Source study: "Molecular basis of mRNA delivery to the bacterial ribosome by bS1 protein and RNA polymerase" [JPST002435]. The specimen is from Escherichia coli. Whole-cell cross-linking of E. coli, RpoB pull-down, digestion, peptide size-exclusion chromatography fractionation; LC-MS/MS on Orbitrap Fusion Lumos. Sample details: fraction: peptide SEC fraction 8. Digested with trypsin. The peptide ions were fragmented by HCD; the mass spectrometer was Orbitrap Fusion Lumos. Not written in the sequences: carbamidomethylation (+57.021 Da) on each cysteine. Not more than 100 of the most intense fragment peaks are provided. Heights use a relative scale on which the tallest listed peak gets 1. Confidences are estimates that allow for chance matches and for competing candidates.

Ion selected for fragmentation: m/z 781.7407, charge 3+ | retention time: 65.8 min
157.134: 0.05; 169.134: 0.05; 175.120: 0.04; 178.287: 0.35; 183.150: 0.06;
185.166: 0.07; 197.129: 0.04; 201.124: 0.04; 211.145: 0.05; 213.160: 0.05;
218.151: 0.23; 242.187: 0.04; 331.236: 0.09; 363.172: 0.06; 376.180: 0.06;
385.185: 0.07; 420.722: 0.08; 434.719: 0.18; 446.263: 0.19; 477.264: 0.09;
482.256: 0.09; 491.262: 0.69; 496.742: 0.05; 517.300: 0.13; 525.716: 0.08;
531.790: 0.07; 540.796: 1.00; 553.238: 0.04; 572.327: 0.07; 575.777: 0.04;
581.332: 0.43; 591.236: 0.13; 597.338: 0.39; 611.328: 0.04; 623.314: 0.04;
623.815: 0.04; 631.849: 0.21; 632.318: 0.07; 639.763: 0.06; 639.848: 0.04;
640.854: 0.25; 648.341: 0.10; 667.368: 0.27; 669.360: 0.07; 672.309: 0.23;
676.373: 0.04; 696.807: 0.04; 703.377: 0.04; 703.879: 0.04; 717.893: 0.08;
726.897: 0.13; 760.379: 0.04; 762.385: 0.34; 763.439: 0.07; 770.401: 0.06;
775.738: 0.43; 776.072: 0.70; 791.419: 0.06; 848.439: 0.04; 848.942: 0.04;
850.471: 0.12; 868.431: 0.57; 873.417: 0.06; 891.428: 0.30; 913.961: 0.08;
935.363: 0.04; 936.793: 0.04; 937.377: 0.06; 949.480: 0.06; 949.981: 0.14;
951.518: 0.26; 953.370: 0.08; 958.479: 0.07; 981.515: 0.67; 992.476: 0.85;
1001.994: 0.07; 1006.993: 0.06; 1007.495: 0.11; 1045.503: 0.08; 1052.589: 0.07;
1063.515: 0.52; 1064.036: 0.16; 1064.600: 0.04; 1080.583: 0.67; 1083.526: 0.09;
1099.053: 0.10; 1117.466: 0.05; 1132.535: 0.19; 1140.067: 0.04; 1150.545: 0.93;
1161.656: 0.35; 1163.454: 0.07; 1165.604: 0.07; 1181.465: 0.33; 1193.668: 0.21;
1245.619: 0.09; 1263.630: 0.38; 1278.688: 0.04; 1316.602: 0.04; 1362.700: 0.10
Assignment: NRGDQTPVLVISATENMADIAK, probability 99%
Modified residues: none | Molecular formula: C98H167N29O35S | Theoretical neutral mass: 2342.1900 Da | Error: +4.4 ppm | Cleavages seen: 16 of 21 | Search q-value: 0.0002 | Protein: Regulator of RpoS (rssB, P0AEV2) | Position in protein: 75-96 | Neutral mass: 2342.200 Da
Explained peaks: {"internal-PV-CO": 169.134, "internal-VL-CO": 185.166, "internal-PV": 197.129, "y2-NH3": 201.124, "internal-VL": 213.160, "y2": 218.151, "y3": 331.236, "b7-H2O++": 376.180, "b7++": 385.185, "b8++": 434.719, "y4": 446.263, "b9-H2O++": 482.256, "b9++": 491.262, "y9++": 496.742, "y5": 517.300, "b10-H2O++": 531.790, "b10++": 540.796, "y11++": 575.777, "b11++": 597.338, "y12-H2O++": 623.314, "y12-H2O++ iso1": 623.815, "b12-H2O++": 631.849, "y12++": 632.318, "b12++": 640.854, "y6": 648.341, "b13-H2O++": 667.368, "b6": 672.309, "b13++": 676.373, "b14-H2O++": 717.893, "b14++": 726.897, "y7": 762.385, "precursor-H2O+++": 775.738, "precursor-NH3+++": 776.072, "b15++": 791.419, "b16++": 848.439, "b16++ iso1": 848.942, "b8": 868.431, "y8-H2O": 873.417, "y8": 891.428, "b17++": 913.961, "b18++": 949.480, "b18++ iso1": 949.981, "b9": 981.515, "y9": 992.476, "b19++": 1006.993, "b19++ iso1": 1007.495, "y10-H2O": 1045.503, "a10": 1052.589, "y10": 1063.515, "b10": 1080.583, "b21++": 1099.053, "y11-H2O": 1132.535, "y11": 1150.545, "b11": 1193.668, "y12-H2O": 1245.619, "y12": 1263.630, "y13": 1362.700}
Probably mixed in: EM(ox)FREDEPMPLTSGEFAVLK (3+, m/z 781.38): y7 763.439, y8 850.471, y9 951.518, b7 953.370, y10 1064.600, y11 1161.656, b9 1181.465